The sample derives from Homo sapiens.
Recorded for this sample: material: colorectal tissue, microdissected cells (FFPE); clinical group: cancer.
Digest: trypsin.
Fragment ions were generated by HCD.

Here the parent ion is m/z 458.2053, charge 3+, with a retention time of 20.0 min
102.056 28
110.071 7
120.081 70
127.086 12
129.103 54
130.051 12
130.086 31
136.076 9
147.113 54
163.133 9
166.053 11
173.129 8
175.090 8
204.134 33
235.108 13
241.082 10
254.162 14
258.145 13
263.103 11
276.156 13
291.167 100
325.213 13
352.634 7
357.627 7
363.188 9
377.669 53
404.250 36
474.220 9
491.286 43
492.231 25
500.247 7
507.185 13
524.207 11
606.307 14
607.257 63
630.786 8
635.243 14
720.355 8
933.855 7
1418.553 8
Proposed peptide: EEHEQNDSISGK
Reliability: firm
Formula: C54H85N17O25 | Calculated monoisotopic mass: 1371.5903 Da | Intensity explained: 54% | From protein: PHD finger protein 3 (PHF3, Q92576) | Order not fixed by the main ion series: E1-E4
Labelled peaks: a1 102.056, Imm-H 110.071, y1-H2O 129.103, y1-NH3 130.086, y1 147.113, y2 204.134, b2-H2O 241.082, ISG internal 258.145, b4²⁺ 263.103, y3 291.167, y4 404.250, y5 491.286, b4-H2O 507.185, y6 606.307, b5-H2O 635.243, y7 720.355